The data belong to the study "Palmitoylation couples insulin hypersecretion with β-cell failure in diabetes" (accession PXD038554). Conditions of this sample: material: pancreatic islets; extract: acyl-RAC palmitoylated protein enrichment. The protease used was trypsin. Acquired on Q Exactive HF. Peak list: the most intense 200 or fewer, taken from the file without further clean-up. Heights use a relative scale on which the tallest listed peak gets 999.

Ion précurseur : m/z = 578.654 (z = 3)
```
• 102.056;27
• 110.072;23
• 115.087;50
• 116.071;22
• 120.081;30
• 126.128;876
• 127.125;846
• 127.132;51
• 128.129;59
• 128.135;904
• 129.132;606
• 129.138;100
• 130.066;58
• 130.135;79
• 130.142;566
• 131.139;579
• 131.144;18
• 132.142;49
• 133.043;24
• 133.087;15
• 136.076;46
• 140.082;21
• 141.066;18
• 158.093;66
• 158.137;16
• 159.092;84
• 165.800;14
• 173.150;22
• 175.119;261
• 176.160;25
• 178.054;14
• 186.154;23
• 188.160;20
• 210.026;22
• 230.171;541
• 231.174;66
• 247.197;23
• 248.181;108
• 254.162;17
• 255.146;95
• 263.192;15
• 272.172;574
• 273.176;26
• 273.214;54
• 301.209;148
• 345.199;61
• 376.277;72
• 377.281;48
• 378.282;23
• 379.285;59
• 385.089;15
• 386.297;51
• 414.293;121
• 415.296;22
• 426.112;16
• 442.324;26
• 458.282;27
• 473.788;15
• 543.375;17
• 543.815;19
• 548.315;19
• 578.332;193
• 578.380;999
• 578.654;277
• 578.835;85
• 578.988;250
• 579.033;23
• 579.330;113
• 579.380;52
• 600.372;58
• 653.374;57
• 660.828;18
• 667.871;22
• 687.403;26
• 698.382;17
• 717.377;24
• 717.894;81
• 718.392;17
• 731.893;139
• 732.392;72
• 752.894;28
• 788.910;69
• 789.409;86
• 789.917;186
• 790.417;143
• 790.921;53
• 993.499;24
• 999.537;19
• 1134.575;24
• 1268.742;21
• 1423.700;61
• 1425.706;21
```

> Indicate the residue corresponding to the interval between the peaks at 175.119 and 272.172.
Subtraction gives 97.053, which matches the residue mass of proline (P) (97.053).

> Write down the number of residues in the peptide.
10 amino acid residues.

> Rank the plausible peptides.
[TMT6plex]-ALWSEC[Carbamidomethyl]K[TMT6plex]EPR
Estimated probability: 99%
Other possibilities: none in contention

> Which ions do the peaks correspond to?
  175.119 y1+
  272.172 y2+
  1134.575 y7+
  660.828 y8++
  717.377 y9++
  301.209 b1+
  414.293 b2+
  600.372 b3+
  687.403 b4+
  731.893 b8++
  158.093 y1-NH3+
  254.162 y2-H2O+
  255.146 y2-NH3+
  273.214 a1+
  386.297 a2+
  578.654 precursor+++
  102.056 imm. E
  133.043 imm. C(cam)
  159.092 imm. W
  230.171 intact tag
  126.128 reporter ion
  127.125 reporter ion
  127.132 reporter ion
  128.129 reporter ion
  128.135 reporter ion
  129.132 reporter ion
  129.138 reporter ion
  130.135 reporter ion
  130.142 reporter ion
  131.139 reporter ion
  131.144 reporter ion
  132.142 reporter ion isotope
  231.174 intact tag isotope
  273.176 y2+ isotope
  415.296 b2+ isotope
  578.988 precursor+++ isotope
  732.392 b8++ isotope

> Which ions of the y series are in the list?
y1, y2, y7, y8 and y9.

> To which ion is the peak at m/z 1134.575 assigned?
Identity of m/z 1134.575: y7+ - the last 7 residues (SECKEPR), charge 1+.

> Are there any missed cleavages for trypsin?
Total missed: 1 (after K7).